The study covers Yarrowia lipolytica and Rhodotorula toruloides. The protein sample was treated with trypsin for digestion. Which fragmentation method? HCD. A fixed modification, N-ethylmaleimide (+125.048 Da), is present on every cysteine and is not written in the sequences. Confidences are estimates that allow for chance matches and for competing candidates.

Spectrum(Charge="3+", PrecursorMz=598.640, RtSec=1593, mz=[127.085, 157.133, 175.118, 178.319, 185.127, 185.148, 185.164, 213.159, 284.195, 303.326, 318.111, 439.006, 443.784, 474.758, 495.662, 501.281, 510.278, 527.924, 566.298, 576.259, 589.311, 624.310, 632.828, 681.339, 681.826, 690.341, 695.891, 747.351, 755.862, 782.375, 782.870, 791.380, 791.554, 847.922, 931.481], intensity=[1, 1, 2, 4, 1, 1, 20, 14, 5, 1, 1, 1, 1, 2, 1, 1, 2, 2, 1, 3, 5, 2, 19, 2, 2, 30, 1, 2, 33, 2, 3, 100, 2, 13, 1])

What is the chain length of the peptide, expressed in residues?
17 amino acid residues.

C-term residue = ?
Arginine [R].

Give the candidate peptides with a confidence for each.
1. VLAMDSSAAGPHRPTQR | 0.99

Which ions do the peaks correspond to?
157.133 → int. LA-CO
175.118 → y1
185.127 → int. LA
185.164 → a2
213.159 → b2
284.195 → b3
318.111 → int. AMD
474.758 → y8^2
501.281 → y4
510.278 → y9^2
527.924 → y15^3
589.311 → y11^2
624.310 → y12-NH3^2
632.828 → y12^2
681.339 → y13-H2O^2
681.826 → y13-NH3^2
690.341 → y13^2
747.351 → y14-NH3^2
755.862 → y14^2
782.375 → y15-H2O^2
782.870 → y15-NH3^2
791.380 → y15^2
847.922 → y16^2
931.481 → y8-NH3